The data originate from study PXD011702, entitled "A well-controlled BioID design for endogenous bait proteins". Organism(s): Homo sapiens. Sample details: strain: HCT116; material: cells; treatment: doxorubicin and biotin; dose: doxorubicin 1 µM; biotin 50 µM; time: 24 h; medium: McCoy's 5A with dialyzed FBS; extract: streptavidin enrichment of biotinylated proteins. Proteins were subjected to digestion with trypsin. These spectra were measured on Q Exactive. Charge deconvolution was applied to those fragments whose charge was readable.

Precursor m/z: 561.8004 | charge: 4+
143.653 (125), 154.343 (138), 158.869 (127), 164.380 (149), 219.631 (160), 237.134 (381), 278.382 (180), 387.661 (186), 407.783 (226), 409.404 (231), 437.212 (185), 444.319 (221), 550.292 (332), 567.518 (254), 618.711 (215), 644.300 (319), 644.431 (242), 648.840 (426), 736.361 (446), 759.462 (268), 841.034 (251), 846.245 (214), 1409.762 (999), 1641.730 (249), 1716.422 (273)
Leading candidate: VHAELADVLTEAVVDSILAIK with a calcium ion in place of two protons (+37.947 Da); the site is not settled [0.90]
Source protein: T-complex protein 1 subunit zeta (CCT6A, P40227); Position in protein: 160-180; Organism: Homo sapiens
Fragment assignments: 1409.76 -> y13, 736.36 -> b7, 648.84 -> y12²⁺, 237.13 -> b2, 550.29 -> b5, 644.30 -> b12²⁺, 759.46 -> y7, 644.43 -> y6, 444.32 -> y4, 437.21 -> b4